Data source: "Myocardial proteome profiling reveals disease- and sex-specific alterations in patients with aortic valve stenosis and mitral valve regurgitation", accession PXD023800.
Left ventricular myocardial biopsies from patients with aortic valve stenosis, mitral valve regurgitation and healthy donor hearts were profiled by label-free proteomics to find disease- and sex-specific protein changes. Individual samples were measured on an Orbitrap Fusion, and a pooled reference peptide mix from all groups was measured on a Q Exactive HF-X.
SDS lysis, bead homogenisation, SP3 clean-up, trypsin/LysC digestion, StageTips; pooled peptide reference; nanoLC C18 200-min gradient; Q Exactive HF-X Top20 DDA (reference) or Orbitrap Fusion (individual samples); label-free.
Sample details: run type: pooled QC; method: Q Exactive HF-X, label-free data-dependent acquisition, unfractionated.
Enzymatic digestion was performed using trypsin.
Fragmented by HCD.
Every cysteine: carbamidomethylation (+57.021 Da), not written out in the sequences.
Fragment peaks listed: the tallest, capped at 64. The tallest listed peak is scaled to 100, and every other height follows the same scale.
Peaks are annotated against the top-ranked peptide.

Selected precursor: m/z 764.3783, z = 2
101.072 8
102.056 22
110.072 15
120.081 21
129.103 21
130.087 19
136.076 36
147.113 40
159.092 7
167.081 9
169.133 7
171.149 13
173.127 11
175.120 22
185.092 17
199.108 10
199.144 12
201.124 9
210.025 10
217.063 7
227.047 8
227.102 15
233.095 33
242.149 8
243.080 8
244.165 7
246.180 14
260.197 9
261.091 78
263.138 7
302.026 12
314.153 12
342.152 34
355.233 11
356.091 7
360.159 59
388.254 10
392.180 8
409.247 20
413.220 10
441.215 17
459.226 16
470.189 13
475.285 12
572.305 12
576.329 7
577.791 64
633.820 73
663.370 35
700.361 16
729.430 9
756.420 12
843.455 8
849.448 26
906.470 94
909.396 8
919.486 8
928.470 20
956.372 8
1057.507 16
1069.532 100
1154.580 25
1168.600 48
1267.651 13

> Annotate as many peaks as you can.
147.113 y1, 260.197 y2, 388.254 y3, 475.285 y4, 576.329 y5, 663.370 y6, 849.448 y7, 906.470 y8, 1069.532 y9, 1168.600 y10, 261.091 b2, 360.159 b3, 459.226 b4, 129.103 y1-18, 130.087 y1-17, 243.080 b2-18, 342.152 b3-18, 441.215 b4-18, 102.056 a1, 233.095 a2, 171.149 int(VV-28), 199.144 int(VV), 242.149 int(QL), 263.138 int(VY), 101.072 imm. Q, 136.076 imm. Y, 159.092 imm. W

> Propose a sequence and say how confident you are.
EMVVYGWSTSQLK [secure, 99%]

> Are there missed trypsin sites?
Missed cleavages: none.

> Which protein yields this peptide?
Myocardial zonula adherens protein (MYZAP, P0CAP1), residues 86 to 98.

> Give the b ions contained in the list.
b2, b3 and b4.